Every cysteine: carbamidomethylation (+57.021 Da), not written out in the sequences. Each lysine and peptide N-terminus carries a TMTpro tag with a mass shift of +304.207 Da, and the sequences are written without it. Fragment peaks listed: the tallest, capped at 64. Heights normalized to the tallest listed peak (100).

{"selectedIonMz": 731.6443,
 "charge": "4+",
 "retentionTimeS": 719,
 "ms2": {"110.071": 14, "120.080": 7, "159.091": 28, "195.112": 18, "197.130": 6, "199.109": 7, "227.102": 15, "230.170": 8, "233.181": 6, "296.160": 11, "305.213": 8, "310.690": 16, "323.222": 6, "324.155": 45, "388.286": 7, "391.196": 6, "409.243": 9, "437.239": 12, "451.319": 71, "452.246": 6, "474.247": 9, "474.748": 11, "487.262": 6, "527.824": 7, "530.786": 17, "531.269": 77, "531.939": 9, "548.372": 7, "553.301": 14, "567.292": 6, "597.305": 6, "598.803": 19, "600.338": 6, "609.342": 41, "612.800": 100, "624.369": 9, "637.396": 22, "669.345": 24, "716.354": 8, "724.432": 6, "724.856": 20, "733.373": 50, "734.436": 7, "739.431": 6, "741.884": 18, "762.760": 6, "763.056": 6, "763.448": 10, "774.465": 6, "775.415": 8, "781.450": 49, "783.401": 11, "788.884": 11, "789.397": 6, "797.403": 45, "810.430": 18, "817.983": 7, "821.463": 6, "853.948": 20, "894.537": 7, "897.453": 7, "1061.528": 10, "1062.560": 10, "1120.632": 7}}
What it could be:
  TFAADHNYLQQLPPEIGSWK: secure
Mods: only the fixed ones | Chemical formula: C123[13C]14H205N29[15N]4O37 | Theoretical neutral mass: 2922.5525 Da | Explained intensity: 74% | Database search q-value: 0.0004 | Protein: Erbin (ERBIN, Q96RT1) | Order not shown by the fragments: T1-A3, A4-D5, P14-E15
Ions assigned:
  451.32 y1
  637.40 y2
  724.43 y3
  781.45 y4
  894.54 y5
  1120.63 y7
  609.34 y8²⁺
  624.37 b3
  810.43 b5
  474.25 b6²⁺
  1061.53 b7
  531.27 b7²⁺
  612.80 b8²⁺
  669.35 b9²⁺
  733.37 b10²⁺
  797.40 b11²⁺
  853.95 b12²⁺
  310.69 y2-NH3²⁺
  763.45 y4-H2O
  600.34 y8-H2O²⁺
  724.86 b10-NH3²⁺
  788.88 b11-NH3²⁺
  195.11 internal PP
  199.11 internal PE-CO
  227.10 internal PE
  324.16 internal PPE
  391.20 internal NYL
  437.24 internal LPPE
  110.07 Imm-H
  120.08 Imm-F
  159.09 Imm-W
  305.21 whole tag

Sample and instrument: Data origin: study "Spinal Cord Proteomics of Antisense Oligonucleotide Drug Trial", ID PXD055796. The sample is from Homo sapiens. Conditions of this sample: run type: fraction series; material: spinal cord tissue; extract: high-pH reversed-phase peptide fraction; fraction: 05. For digestion, trypsin was used. Acquisition: HCD on Orbitrap Astral.